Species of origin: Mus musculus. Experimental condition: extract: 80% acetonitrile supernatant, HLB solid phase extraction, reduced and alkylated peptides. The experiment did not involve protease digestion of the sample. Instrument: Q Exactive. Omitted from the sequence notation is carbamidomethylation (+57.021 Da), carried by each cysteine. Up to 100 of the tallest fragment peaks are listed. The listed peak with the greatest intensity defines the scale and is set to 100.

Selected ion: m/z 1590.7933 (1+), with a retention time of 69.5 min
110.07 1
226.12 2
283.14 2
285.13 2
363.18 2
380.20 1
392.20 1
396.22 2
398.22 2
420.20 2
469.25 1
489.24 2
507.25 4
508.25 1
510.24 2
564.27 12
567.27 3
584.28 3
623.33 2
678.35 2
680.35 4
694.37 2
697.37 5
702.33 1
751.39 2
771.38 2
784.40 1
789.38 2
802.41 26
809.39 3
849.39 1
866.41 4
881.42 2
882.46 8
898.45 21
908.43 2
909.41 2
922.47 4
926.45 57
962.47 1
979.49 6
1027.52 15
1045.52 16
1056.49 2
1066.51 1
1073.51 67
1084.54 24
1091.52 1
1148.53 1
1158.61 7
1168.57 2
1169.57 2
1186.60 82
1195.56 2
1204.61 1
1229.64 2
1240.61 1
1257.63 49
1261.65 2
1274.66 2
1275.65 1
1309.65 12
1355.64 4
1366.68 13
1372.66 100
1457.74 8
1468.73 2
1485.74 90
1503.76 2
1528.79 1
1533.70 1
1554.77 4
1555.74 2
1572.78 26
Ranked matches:
1) (-17.03)-QLGPQGPQHFIADLS, firm
Mods: cyclisation to pyroglutamate on the N-terminus
Theoretical neutral mass: 1589.7838 Da
Precursor error: +1.4 ppm
Explained intensity: 90%
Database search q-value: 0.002
Protein's organism: Mus musculus
Precursor neutral mass: 1589.786 Da
Stretches of unproven order: Q1-L2, P4-Q5, P7-Q8
Fragment assignments: y7 802.41, y9 1027.52, y10 1084.54, y12 1309.65, y13 1366.68, b5 507.25, b6 564.27, b8 789.38, b9 926.45, b10 1073.51, b11 1186.60, b12 1257.63, b13 1372.66, b14 1485.74, y7-H2O 784.40, y11-NH3 1195.56, b8-H2O 771.38, b9-H2O 908.43, b9-NH3 909.41, b10-NH3 1056.49, b11-NH3 1169.57, b12-NH3 1240.61, b13-NH3 1355.64, b14-NH3 1468.73, a9 898.45, a10 1045.52, a11 1158.61, a12 1229.64, a14 1457.74, prec-H2O 1572.78, PQ internal 226.12, GPQ internal 283.14, HF internal 285.13, PQH internal 363.18, LGPQ internal 396.22, HFI internal 398.22, GPQH internal 420.20, HFIA internal 469.25, PQGPQ internal 508.25, PQHF internal 510.24, PQHFI internal 623.33, PQHFIA internal 694.37, immonium H 110.07